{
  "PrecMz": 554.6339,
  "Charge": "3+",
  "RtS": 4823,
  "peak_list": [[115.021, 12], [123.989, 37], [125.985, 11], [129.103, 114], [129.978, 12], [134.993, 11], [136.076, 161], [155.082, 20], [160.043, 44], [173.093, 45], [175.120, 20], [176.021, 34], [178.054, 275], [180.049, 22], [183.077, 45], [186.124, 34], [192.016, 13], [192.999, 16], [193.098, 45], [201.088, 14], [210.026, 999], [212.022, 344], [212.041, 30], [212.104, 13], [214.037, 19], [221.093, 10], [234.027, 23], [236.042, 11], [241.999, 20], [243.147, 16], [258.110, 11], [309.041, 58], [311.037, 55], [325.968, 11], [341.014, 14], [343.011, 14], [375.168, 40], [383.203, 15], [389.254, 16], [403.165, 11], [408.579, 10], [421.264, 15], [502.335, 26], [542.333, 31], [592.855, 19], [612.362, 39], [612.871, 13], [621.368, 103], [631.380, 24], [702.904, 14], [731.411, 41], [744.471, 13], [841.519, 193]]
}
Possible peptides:
* EAGYGTGGKPLEITIR (0.99)
Mods: none | Theoretical neutral mass: 1660.8784 Da | Order not fixed by the main ion series: E1-A2, G7-K9, T14-I15
Assigned peaks: 136.076 Imm-Y, 173.093 a_2, 175.120 y_1, 183.077 b_2-H2O, 186.124 y_3-H2O++, 201.088 b_2, 243.147 int(GGK), 258.110 b_3, 389.254 y_3, 403.165 b_4-H2O, 421.264 y_7++, 502.335 y_4, 542.333 y_10++, 592.855 y_11++, 612.362 y_12-H2O++, 621.368 y_12++, 631.380 y_5, 702.904 y_13++, 731.411 y_14++, 744.471 y_6, 841.519 y_7

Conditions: Protein cleavage by trypsin. Instrument used: Q Exactive.